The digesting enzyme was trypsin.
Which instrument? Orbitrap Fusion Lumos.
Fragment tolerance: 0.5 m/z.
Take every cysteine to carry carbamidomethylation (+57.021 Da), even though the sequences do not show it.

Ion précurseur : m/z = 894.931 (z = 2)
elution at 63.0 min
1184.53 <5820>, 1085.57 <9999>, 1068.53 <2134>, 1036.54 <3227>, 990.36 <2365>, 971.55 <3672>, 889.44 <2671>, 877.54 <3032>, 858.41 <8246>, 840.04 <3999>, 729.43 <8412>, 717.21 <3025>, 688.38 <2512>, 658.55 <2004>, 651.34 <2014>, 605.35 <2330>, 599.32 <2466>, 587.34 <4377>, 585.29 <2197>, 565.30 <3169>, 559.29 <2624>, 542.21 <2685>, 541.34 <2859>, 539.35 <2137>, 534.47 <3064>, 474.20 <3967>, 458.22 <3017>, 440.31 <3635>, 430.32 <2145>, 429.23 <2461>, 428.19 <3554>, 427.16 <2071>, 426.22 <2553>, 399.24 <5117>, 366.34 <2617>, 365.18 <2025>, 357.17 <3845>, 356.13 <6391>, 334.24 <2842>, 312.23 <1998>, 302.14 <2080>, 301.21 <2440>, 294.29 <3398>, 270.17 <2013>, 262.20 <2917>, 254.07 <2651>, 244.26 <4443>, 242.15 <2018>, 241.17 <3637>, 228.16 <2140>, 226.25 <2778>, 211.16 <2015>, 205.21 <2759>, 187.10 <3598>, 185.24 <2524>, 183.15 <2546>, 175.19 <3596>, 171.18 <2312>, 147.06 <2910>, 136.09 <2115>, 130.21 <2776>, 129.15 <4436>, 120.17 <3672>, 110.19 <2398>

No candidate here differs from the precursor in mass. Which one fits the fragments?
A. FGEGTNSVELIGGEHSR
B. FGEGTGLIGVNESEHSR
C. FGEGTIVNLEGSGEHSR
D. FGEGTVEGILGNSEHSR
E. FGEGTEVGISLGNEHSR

C. Matching b and y ions: 6 for A, 6 for B, 13 for C, 7 for D and 6 for E.

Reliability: 0.99
Assigned peaks:
ion	m/z
y10	1085.57
y7	729.43
y8	858.41
y11	1184.53
y3	399.24
b6-H2O	587.34
b5-H2O	474.20
y9	971.55
b2-H2O	187.10
y1	175.19
y2	262.20
b3	334.24
b2	205.21
H immonium	110.19
b6	605.35
y5	585.29
y10-NH3	1068.53